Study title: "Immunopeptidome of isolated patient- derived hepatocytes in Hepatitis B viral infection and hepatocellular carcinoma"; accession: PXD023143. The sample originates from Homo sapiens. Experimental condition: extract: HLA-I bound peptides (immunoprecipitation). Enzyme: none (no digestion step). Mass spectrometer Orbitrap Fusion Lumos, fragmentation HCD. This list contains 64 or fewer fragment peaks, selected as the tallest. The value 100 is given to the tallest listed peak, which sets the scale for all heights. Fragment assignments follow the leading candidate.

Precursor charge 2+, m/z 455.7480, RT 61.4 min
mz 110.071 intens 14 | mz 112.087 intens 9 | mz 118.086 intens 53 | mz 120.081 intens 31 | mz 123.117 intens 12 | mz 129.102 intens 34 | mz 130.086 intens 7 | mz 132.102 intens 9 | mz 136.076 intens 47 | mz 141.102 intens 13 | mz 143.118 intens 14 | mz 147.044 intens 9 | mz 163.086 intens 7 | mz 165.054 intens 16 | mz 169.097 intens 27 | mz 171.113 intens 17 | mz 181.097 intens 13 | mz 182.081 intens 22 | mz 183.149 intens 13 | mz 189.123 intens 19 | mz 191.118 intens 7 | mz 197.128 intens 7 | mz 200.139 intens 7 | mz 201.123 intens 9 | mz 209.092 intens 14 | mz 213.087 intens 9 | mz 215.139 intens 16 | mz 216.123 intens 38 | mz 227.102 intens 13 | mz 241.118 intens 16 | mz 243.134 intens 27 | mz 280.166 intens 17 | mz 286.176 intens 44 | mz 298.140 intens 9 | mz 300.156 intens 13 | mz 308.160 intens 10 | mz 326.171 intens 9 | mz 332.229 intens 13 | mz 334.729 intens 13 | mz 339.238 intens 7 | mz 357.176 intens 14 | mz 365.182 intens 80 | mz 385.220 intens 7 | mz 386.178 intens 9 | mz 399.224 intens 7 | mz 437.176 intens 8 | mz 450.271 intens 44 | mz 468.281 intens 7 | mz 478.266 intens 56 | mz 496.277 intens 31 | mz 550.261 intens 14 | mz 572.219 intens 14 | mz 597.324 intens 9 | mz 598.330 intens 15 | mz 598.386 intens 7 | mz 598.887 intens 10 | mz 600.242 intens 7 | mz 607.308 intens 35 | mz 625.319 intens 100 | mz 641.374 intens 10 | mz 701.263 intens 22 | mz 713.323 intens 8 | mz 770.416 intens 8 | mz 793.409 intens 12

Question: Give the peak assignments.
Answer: [(118.086, "y1"), (189.123, "y2"), (286.176, "y3"), (227.102, "b2"), (326.171, "b3"), (496.277, "b5"), (625.319, "b6"), (793.409, "b8"), (171.113, "y2-H2O"), (209.092, "b2-H2O"), (308.160, "b3-H2O"), (365.182, "b4-H2O"), (478.266, "b5-H2O"), (607.308, "b6-H2O"), (468.281, "a5"), (597.324, "a6"), (298.140, "internal EPA"), (300.156, "internal GLE"), (399.224, "internal VGLE")]

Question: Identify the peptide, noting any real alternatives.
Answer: EPVGLEPAV
How sure: 0.99

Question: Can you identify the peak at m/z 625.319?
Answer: m/z 625.319 is assigned as b6, that is, the first 6 residues (EPVGLE), charge 1+.

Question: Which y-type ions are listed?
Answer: y1, y2 and y3.

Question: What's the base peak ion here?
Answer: At m/z 625.319 the ion is b6, which denotes the first 6 residues (EPVGLE), charge 1+.